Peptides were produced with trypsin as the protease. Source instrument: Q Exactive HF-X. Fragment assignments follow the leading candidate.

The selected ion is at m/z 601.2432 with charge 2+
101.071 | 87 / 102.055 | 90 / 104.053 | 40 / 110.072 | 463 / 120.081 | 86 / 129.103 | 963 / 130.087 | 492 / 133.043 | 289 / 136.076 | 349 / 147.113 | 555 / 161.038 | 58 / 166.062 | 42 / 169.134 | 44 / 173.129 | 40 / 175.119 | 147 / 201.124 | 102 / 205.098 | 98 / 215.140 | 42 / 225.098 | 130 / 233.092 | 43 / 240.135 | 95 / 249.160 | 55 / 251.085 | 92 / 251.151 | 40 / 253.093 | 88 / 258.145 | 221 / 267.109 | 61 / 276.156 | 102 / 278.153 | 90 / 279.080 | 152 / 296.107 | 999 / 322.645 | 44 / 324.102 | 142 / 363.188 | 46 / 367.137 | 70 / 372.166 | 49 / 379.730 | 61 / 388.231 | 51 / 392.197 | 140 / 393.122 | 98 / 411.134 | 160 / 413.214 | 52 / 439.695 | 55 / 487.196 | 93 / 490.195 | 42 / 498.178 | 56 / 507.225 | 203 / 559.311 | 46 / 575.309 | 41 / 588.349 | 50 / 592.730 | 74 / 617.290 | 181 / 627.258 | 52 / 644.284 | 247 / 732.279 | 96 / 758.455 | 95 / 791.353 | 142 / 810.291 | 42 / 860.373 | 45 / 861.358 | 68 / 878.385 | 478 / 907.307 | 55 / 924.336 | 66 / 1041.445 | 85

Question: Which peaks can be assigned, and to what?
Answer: 104.053 = imm M, 110.072 = imm H, 120.081 = imm F, 129.103 = y1-H2O, 130.087 = y1-NH3, 133.043 = a1, 136.076 = imm Y, 147.113 = y1, 225.098 = internal-HD-CO, 253.093 = internal-HD, 278.153 = y2, 296.107 = a2, 322.645 = y5^2, 324.102 = b2, 367.137 = internal-HDN, 372.166 = internal-SFH, 392.197 = y3, 393.122 = b3-H2O, 411.134 = b3, 439.695 = y7^2, 487.196 = internal-SFHD, 490.195 = y4-NH3, 498.178 = internal-HDNM, 507.225 = y4, 592.730 = prec-NH3^2, 627.258 = y5-NH3, 644.284 = y5, 791.353 = y6, 810.291 = b6, 860.373 = y7-H2O, 861.358 = y7-NH3, 878.385 = y7, 907.307 = b7-NH3, 924.336 = b7, 1041.445 = y8

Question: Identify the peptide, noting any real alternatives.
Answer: C[Carbamidomethyl]YSFHDNMK (99%)

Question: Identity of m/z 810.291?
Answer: Ion b6 is the peak at m/z 810.291: the first 6 residues (CYSFHD), charge 1+.

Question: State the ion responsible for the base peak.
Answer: The m/z 296.107 peak is a2, meaning the first 2 residues (CY), charge 1+, minus CO.